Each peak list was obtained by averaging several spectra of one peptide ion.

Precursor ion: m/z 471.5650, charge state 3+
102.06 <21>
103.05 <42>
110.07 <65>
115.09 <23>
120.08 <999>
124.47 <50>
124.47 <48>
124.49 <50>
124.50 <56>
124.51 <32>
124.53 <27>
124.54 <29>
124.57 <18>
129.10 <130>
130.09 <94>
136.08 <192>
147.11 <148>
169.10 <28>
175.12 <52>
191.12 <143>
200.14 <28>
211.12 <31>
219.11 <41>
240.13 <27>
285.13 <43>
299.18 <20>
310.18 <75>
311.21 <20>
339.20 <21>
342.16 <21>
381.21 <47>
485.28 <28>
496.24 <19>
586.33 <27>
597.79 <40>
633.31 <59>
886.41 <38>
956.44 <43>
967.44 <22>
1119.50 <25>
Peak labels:
* 147.11 = y1 +K
* 310.18 = y2 +Y
* 381.21 = y3 +A
* 496.24 = y4 +D
* 967.44 = y9
* 597.79 = y11^2 +AR
* 633.31 = y12^2 +A
* 219.11 = b2 +FA
* 129.10 = y1-H2O
* 130.09 = y1-NH3
* 299.18 = internal AAR
* 102.06 = Imm-E
* 120.08 = Imm-F
* 136.08 = Imm-Y
Candidate sequences:
1. FAARPSGTEDAYK [99%]
Chemical formula: C62H93N17O21; Calculated mass: 1411.6732 Da; From protein: Phosphoglucomutase (pgm, P36938); Order not fixed by the main ion series: A3-R4, P5-E9

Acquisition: Sample: Escherichia coli. Fragmentation: HCD.